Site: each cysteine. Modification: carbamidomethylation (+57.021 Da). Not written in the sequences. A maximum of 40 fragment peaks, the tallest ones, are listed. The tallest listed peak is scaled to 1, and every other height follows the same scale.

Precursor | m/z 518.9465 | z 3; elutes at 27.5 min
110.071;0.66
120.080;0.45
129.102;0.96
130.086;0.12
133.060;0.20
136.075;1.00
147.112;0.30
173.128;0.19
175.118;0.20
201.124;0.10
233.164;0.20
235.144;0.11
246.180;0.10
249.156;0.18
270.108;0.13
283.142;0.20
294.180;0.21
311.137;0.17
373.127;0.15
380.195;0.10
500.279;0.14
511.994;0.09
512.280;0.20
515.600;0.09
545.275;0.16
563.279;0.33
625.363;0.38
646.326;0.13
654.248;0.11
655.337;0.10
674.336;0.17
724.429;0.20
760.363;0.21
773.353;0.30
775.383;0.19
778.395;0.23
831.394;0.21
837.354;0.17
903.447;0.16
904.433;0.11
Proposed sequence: KMEGVTNAVLHEVK [0.99]
Mods: none | Calculated mass: 1553.8236 Da | Error: -3.8 ppm | Explained intensity: 40% | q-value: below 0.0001 | Protein: Alpha-ketoglutarate-dependent dioxygenase FTO (FTO, Q9C0B1) | Organism: Homo sapiens | Residues whose order the peaks leave open: K1-V5, H11-E12
Labelled peaks:
147.112	y1
246.180	y2
512.280	y4
625.363	y5
724.429	y6
545.275	b5
646.326	b6
760.363	b7
831.394	b8
655.337	b12 2+
129.102	y1-H2O
130.086	y1-NH3
110.071	H immonium

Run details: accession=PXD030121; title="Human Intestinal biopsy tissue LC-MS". The sample was obtained from Homo sapiens. Proteomic analysis of colon biopsy tissue from ulcerative colitis patients, comparing responders and non-responders to infliximab, and severe versus mild disease without infliximab history. The aim is to identify candidate drug targets and predictors of non-response to infliximab. Recorded for this sample: material: colon biopsy tissue; clinical group: severe ulcerative colitis; treatment: none (no infliximab history). Digest: trypsin. Run on Orbitrap Exploris 480, fragmented with HCD.